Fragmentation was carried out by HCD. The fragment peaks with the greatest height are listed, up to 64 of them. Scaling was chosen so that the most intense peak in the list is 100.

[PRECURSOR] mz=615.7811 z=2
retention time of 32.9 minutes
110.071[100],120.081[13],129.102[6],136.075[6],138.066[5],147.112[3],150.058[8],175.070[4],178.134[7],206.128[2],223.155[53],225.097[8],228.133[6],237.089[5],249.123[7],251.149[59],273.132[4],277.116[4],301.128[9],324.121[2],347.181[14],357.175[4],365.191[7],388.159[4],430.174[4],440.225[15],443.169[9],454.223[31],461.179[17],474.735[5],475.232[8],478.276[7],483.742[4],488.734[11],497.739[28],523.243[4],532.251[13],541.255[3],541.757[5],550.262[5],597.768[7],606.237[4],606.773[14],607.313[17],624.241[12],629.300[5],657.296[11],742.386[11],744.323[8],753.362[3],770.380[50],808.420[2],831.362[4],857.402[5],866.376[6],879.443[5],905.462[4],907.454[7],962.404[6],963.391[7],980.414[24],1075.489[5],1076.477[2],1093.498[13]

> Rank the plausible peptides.
- HLNLEYHSSM [99%]

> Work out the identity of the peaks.
110.071 H immonium
136.075 Y immonium
150.058 y1
175.070 SS internal
223.155 a2
225.097 HS internal
228.133 LN internal
237.089 y2
251.149 b2
273.132 YH-CO internal
301.128 YH internal
324.121 y3
347.181 b3-H2O
357.175 NLE internal
365.191 b3
388.159 YHS internal
430.174 EYH internal
443.169 y4-H2O
454.223 b7^2
461.179 y4
478.276 b4
488.734 b8-H2O^2
497.739 b8^2
532.251 b9-H2O^2
541.255 b9^2
606.237 y5-H2O
606.773 precursor-H2O^2
607.313 b5
624.241 y5
742.386 a6
770.380 b6
866.376 y7
962.404 y8-H2O
963.391 y8-NH3
980.414 y8
1075.489 y9-H2O
1076.477 y9-NH3
1093.498 y9

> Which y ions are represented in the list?
y1, y2, y3, y4, y5, y7, y8 and y9.

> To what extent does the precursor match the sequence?
Calc. m/z 615.7822, error -1.8 ppm.

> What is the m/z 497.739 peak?
It is b8^2 at m/z 497.739: the first 8 residues (HLNLEYHS), charge 2+.

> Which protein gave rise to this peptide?
Isocitrate dehydrogenase [NAD] subunit beta, mitochondrial (IDH3B, O43837), residues 335 to 344.